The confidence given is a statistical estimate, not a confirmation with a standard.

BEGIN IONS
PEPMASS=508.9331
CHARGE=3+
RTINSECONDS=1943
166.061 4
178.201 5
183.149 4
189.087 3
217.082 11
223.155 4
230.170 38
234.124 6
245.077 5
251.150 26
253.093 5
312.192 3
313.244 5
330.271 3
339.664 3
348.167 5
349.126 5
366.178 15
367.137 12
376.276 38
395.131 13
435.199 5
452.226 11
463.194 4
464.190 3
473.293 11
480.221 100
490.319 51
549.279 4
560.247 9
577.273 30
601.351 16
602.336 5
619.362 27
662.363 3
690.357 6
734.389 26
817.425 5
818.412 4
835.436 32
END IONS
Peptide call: LHDNPLTDENK[+229.1629] (0.99)
Theoretical neutral mass: 1523.7783 Da
Share of listed intensity explained: 90%
Cleavages seen: 9 of 10
From protein: N-alpha-acetyltransferase 15, NatA auxiliary subunit (Naa15, Q80UM3)
Position in protein: 568-578
Interpreted peaks: {"TD-CO internal": 189.087, "TD internal": 217.082, "a2": 223.155, "whole tag": 230.170, "DE internal": 245.077, "b2": 251.150, "HD internal": 253.093, "PLT internal": 312.192, "b3-H2O": 348.167, "b3": 366.178, "HDN internal": 367.137, "y1": 376.276, "a4": 452.226, "b4-NH3": 463.194, "HDNP internal": 464.190, "y2-NH3": 473.293, "b4": 480.221, "y2": 490.319, "a5": 549.279, "b5-NH3": 560.247, "b5": 577.273, "y3-H2O": 601.351, "y3-NH3": 602.336, "y3": 619.362, "a6": 662.363, "b6": 690.357, "y4": 734.389, "y5-H2O": 817.425, "y5-NH3": 818.412, "y5": 835.436}

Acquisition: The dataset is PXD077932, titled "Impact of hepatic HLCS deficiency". Source species: Mus musculus. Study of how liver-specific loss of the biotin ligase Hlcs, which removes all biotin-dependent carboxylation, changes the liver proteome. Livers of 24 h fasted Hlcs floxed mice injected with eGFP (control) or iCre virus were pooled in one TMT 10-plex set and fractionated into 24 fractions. Sample details: run type: fraction series; material: liver; genotype: Hlcs floxed; time: 24 h fasted; tmt mix: eGFP-injected control and iCre-injected Hlcs liver knockout; fraction: 5. Protein cleavage by trypsin. Which instrument and fragmentation? Orbitrap Fusion Lumos and HCD.